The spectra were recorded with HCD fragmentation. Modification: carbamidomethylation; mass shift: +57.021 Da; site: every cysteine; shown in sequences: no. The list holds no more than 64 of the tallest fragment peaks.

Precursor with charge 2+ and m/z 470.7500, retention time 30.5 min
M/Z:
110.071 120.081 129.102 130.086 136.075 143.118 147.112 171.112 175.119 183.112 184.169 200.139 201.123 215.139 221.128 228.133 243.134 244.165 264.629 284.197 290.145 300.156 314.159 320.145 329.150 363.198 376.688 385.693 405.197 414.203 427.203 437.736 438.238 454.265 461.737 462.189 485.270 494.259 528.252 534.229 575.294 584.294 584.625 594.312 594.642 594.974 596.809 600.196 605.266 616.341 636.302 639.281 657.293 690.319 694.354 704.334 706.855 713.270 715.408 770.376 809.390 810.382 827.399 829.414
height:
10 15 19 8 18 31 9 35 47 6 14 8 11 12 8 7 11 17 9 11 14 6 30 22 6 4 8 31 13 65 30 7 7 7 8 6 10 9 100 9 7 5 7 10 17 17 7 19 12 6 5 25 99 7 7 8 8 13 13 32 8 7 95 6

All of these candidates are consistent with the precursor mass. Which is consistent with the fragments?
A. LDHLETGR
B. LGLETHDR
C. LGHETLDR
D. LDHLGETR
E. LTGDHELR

Option B, LGLETHDR.

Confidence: 0.90
Fragment annotation: 175.119 [y1], 290.145 [y2], 427.203 [y3], 528.252 [y4], 264.629 [y4(2+)], 657.293 [y5], 329.150 [y5(2+)], 770.376 [y6], 385.693 [y6(2+)], 827.399 [y7], 414.203 [y7(2+)], 171.112 [b2], 284.197 [b3], 639.281 [y5-H2O], 320.145 [y5-H2O(2+)], 376.688 [y6-H2O(2+)], 809.390 [y7-H2O], 405.197 [y7-H2O(2+)], 143.118 [a2], 461.737 [parent-H2O(2+)], 215.139 [internal LE-CO], 243.134 [internal LE], 300.156 [internal GLE], 110.071 [imm. H]